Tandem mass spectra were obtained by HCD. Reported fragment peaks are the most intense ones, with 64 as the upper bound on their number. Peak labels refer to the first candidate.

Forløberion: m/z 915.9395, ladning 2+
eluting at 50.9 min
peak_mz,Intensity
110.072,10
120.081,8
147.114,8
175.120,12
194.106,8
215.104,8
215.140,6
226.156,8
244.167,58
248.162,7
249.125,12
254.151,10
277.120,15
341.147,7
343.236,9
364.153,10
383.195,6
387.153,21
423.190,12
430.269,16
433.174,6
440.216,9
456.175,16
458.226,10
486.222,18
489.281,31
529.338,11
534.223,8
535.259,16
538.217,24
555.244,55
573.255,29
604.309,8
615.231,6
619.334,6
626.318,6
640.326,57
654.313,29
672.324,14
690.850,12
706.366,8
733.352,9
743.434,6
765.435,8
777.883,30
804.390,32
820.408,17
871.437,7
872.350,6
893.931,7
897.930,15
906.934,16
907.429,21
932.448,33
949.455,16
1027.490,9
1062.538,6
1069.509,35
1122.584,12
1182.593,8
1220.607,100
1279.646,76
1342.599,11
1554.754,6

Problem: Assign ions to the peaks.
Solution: 110.072 imm. H, 120.081 imm. F, 175.120 y1, 249.125 a2, 277.120 b2, 364.153 b3, 433.174 b4-H2O, 489.281 y4, 534.223 b5-H2O, 535.259 y9(2+), 604.309 y5, 640.326 y11(2+), 690.850 y12(2+), 733.352 y6, 777.883 y14(2+), 804.390 y7, 906.934 prec-H2O(2+), 907.429 prec-NH3(2+), 932.448 y8, 1027.490 b9, 1069.509 y9, 1182.593 y10, 1279.646 y11, 1342.599 b12, 1554.754 y14

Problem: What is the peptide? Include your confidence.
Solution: FESSTPLHQAEDSQVR
ID confidence: secure
Other possibilities: none found